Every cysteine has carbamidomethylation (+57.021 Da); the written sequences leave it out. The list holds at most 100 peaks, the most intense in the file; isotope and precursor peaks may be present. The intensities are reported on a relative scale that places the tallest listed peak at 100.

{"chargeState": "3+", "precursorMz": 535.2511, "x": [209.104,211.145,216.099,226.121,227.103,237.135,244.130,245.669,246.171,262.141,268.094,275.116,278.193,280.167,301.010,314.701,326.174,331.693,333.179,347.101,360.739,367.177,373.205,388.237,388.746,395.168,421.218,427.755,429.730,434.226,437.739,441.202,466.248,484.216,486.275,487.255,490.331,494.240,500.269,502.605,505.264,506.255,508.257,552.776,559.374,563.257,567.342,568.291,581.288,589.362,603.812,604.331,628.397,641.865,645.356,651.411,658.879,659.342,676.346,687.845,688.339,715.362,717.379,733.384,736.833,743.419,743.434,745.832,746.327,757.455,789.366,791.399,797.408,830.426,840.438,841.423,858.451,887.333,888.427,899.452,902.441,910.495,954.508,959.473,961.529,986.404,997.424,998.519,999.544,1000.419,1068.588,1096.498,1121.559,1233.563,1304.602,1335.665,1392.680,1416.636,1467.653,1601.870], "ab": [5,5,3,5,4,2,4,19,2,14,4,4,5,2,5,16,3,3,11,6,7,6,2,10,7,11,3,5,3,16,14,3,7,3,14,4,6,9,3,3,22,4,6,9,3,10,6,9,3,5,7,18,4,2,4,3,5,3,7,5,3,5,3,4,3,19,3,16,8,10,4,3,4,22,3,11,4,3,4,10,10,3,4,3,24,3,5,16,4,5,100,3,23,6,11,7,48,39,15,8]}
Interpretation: LGEAHVS[Phospho]PEVATADK
ID confidence: very high
Runners-up: none close
Elemental formula: C65H107N18O27P
Calculated mass: 1602.7291 Da
Precursor mass error: +1.5 ppm
Species: Homo sapiens
Observed mass: 1602.731 Da
Cleavage: one end was not made by the enzyme
Peak identities:
262.14	y2
333.18	y3
434.23	y4
505.26	y5
604.33	y6
733.38	y7
830.43	y8
997.42	y9
1096.50	y10
1233.56	y11
1304.60	y12
745.83	y14^2
508.26	b5
1000.42	b9
244.13	y2-H2O
209.10	y4-NH3^2
487.26	y5-H2O
715.36	y7-H2O
899.45	y9-H3PO4
998.52	y10-H3PO4
568.29	y11-H3PO4^2
603.81	y12-H3PO4^2
1335.67	y13-H3PO4
1392.68	y14-H3PO4
736.83	y14-H2O^2
676.35	b7-H3PO4
902.44	b9-H3PO4
326.17	internal-PEV
395.17	internal-GEAH
746.33	y14^2 iso1

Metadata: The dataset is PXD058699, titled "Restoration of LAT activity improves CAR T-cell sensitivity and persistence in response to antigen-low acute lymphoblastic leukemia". Material from Homo sapiens was analysed. The peptides come from proteins digested with trypsin. The peptides were measured on Q Exactive HF-X. These are deconvoluted peaks, so an ion of higher charge, the precursor included, can appear at its 1+ m/z.